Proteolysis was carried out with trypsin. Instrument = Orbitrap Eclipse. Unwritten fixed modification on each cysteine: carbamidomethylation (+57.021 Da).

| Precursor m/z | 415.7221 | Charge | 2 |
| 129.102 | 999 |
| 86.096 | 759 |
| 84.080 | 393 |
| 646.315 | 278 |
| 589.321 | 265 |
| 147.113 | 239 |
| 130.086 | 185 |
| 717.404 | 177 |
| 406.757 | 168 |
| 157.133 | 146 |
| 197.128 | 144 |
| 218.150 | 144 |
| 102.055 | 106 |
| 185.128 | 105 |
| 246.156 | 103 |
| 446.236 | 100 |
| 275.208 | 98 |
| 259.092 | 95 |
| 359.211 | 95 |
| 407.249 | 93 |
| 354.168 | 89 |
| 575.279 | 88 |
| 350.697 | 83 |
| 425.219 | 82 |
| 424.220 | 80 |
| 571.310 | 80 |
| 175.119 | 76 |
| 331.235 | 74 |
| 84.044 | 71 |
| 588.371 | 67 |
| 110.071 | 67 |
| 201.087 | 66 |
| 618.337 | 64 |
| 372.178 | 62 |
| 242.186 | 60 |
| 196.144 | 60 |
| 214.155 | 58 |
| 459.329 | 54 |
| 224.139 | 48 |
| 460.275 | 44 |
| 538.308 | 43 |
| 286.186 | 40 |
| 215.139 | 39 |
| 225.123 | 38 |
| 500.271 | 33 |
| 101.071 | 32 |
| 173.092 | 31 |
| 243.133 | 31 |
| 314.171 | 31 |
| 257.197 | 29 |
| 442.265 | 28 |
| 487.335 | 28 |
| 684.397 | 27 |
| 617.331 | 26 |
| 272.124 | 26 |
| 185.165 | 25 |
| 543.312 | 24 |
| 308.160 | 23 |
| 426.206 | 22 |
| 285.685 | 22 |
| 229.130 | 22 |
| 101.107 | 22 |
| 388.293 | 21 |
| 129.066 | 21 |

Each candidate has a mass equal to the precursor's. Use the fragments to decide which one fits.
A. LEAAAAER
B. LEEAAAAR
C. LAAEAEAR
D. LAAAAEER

Choice C (LAAEAEAR).

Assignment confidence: almost certain, 99%
Fragment matches: 84.044 imm(E-H2O); 86.096 imm(L/I); 102.055 imm(E); 157.133 a2; 175.119 y1; 185.128 b2; 229.130 y2-NH3; 246.156 y2; 272.124 int. AAE; 446.236 y4; 575.279 y5; 646.315 y6